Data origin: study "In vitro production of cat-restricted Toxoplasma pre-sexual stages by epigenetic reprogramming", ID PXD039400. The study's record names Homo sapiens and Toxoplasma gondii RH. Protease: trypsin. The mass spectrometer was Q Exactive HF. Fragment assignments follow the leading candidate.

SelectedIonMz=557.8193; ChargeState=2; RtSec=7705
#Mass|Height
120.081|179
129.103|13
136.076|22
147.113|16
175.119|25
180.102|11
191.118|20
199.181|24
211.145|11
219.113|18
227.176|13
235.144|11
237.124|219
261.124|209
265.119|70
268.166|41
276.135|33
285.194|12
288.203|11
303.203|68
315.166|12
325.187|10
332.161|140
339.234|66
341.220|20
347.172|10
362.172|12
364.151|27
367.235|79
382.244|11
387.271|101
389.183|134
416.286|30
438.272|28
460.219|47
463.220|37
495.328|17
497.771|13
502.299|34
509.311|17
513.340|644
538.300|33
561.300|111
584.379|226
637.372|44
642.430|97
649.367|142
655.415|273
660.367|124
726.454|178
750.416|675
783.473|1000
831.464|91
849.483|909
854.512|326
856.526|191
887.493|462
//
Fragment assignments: 147.11: y1 +K, 303.20: y3 +GV, 416.29: y4 +L, 513.34: y5 +P, 584.38: y6 +A, 655.42: y7 +A, 726.45: y8 +A, 783.47: y9 +G, 854.51: y10 +A, 261.12: b2 +(ac)-AF, 332.16: b3 +A, 389.18: b4 +G, 460.22: b5 +A, 129.10: y1-H2O, 285.19: y3-H2O, 191.12: internal FA-CO, 211.15: internal PL, 219.11: internal FA, 268.17: internal PLG, 276.14: internal FAG, 347.17: internal FAGA, 367.24: internal PLGV, 120.08: imm(F)
Peptide call: (ac)-AFAGAAAPLGVK - very high
Molecular formula: C52H83N13O14
Intensity explained: 50%
Bonds covered: 9 of 11
From protein: Uncharacterized protein (BN1205_074190, B9PKR3)
Observed mass: 1113.624 Da
Order taken from the database: A1-F2, G10-V11